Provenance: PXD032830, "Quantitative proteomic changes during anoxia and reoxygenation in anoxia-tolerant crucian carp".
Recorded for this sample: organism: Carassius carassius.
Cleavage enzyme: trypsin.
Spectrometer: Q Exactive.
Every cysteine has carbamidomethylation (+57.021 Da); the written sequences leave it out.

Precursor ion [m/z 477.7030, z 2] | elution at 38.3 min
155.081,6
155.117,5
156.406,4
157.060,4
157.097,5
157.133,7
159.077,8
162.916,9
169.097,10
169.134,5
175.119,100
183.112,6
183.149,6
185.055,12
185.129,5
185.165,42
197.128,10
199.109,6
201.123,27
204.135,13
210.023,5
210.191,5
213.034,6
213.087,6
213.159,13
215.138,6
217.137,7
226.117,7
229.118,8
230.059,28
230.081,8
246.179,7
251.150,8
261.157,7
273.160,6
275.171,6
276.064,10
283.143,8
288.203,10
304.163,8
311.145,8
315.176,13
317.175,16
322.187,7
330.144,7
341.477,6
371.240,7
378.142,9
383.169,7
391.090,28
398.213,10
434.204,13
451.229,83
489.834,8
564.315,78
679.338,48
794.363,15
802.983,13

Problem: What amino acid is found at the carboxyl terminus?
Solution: It is arginine (R).

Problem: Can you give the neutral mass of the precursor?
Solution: 953.391 Da, from (m/z − 1.00728) × 2.

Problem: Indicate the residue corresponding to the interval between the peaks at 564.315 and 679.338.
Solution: Observed 115.023, residue mass 115.027, matched to aspartate (D).

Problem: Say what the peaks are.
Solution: y1 (175.119), y2 (304.163), y3 (451.229), y4 (564.315), y5 (679.338), y6 (794.363), b2 (276.064), b3 (391.090), y3-17 (434.204), int. DI-28 (201.123), int. DI (229.118), int. IF (261.157)

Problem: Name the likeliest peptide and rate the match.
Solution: {"CDDIFER": 0.99}

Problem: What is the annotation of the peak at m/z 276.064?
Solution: The peak at m/z 276.064 belongs to b2, i.e. the first 2 residues (CD), charge 1+.